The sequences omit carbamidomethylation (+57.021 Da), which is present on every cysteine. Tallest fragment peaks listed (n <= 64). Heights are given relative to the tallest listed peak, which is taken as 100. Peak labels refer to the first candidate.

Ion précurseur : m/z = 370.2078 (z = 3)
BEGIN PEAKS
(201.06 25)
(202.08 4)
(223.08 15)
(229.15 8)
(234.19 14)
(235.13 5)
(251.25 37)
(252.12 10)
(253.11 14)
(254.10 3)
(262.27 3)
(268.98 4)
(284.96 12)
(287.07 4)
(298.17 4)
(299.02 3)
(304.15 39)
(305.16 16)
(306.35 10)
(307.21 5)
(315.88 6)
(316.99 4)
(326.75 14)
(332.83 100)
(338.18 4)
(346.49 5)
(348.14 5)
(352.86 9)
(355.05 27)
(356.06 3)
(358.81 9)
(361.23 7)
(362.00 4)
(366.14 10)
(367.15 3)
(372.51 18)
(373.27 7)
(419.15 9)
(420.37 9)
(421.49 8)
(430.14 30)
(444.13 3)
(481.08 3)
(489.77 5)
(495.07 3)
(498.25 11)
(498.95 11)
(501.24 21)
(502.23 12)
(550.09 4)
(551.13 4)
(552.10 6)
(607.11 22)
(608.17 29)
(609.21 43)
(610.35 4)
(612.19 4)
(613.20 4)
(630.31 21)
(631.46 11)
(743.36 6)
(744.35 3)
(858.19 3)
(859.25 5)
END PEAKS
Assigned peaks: 501.24 y4, 251.25 y4 2+, 630.31 y5 +E, 743.36 y6 +L, 372.51 y6 2+, 430.14 y7 2+ +D, 498.25 y8 2+ +H, 366.14 b3 +LHD, 608.17 b5 +LE, 348.14 b3-H2O, 223.08 a2, 338.18 a3, 332.83 y8 3+ or b6 2+, 367.15 b3 13C, 631.46 y5 13C, 744.35 y6 13C
Leading candidate: LHDLEGAK[Butyryl]R (confidence 85%)
Formula: C48H81N15O15; Monoisotopic mass: 1107.6037 Da; Matched intensity: 43%; Cleavages seen: 5 of 8; From protein: S-ribosylhomocysteine lyase (luxS, O34667); Position in protein: 131-139; Observed mass: 1107.602 Da

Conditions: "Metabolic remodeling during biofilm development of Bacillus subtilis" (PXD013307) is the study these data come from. Source species: Bacillus subtilis subsp. subtilis NCIB 3610 = ATCC 6051 = DSM 10. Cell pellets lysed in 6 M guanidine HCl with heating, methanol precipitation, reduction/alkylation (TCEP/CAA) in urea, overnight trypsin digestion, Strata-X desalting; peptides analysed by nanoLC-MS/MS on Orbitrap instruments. Sample conditions: strain: NCIB 3610; material: pellicle biofilm cells; time: 28 h. The protease here was trypsin. Fragmentation method: HCD. Fragment masses are of low resolution, good to about 0.5 m/z.